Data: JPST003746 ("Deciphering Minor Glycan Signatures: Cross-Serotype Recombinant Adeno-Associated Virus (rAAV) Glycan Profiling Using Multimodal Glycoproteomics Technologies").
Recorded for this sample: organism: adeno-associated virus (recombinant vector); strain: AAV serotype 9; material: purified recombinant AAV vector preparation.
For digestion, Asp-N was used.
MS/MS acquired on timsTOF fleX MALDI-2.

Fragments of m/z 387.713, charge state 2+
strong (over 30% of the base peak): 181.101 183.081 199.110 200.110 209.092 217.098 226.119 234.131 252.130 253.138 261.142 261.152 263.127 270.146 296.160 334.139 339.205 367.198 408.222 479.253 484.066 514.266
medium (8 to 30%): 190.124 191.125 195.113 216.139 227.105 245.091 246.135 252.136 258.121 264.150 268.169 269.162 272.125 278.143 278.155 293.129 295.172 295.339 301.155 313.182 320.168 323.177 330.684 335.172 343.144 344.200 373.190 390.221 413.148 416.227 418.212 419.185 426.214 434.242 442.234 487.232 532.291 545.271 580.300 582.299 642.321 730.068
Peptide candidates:
#1 PPTAFNK - 80%
Observed mass: 773.411 Da
Matched peaks:
* 195.113 = b_2
* 261.152 = y_2
* 268.169 = a_3
* 270.146 = int(PTA)
* 278.155 = b_3-H2O
* 296.160 = b_3
* 367.198 = b_4
* 408.222 = y_3
* 479.253 = y_4
* 514.266 = b_5
* 580.300 = y_5